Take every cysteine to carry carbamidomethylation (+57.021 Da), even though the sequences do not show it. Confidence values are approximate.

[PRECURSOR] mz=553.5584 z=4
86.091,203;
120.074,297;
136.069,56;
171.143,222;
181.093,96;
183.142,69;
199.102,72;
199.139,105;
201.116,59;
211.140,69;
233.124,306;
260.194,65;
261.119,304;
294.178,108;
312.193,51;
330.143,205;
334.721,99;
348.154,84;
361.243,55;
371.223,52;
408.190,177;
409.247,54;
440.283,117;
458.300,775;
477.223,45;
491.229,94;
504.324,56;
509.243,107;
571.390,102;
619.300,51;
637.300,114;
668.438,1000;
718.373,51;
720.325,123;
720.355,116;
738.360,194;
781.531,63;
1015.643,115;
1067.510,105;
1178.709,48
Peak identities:
260.194 y2
312.193 int LPT
334.721 y6²⁺
361.243 y3
409.247 int PLPT
440.283 y4-H2O
458.300 y4
509.243 int PYFT
571.390 y5
637.300 int PYFTQ
668.438 y6
781.531 y7
1015.643 y9
1178.709 y10
Matches:
* VVPYFTQTPYSFLPLPTIK - fairly confident
Modified residues: none | Theoretical neutral mass: 2210.2027 Da | Explained intensity: 45% | Cleavages seen: 8 of 18 | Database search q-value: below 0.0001 | Protein match: Basement membrane-specific heparan sulfate proteoglycan core protein (HSPG2, P98160) | Protein's organism: Homo sapiens | Stretches of unproven order: V1-P9, S11-F12, I18-K19

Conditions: The sample was obtained from Homo sapiens. Sample details: strain: TIG-120; material: dermal fibroblast cells. The protein sample was treated with trypsin for digestion. Instrument | TripleTOF 5600.